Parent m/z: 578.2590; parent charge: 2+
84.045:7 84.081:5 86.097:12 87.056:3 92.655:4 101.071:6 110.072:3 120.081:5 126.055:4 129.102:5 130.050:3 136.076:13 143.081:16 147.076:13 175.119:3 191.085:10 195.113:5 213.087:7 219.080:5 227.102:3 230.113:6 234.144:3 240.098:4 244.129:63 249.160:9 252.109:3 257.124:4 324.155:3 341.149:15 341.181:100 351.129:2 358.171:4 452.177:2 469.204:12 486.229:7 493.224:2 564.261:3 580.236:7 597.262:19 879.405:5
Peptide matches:
* SMPDQQQPPQ (90%)
Molecular formula: C47H74N14O18S
Calculated mass: 1154.5026 Da
Precursor error: +0.7 ppm
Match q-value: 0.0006
From protein: Large ribosomal subunit protein eL30 (RPL30, A0A671TYR7)
Organism: Sparus aurata
Interpreted peaks: [(147.076, "y1+ +Q"), (244.129, "y2+ +P"), (341.181, "y3+ +P"), (219.080, "b2+ +SM"), (130.050, "y1-NH3+"), (227.102, "y2-NH3+"), (324.155, "y3-NH3+"), (191.085, "a2+"), (195.113, "internal-PP"), (213.087, "internal-PD"), (257.124, "internal-QQ"), (341.149, "internal-PDQ"), (469.204, "internal-PDQQ"), (597.262, "internal-PDQQQ"), (84.045, "Q-NH3 immonium"), (101.071, "Q immonium")]

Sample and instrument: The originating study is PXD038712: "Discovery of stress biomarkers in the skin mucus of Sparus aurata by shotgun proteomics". Biological source: Sparus aurata. The protease used was trypsin. The data come from Q Exactive.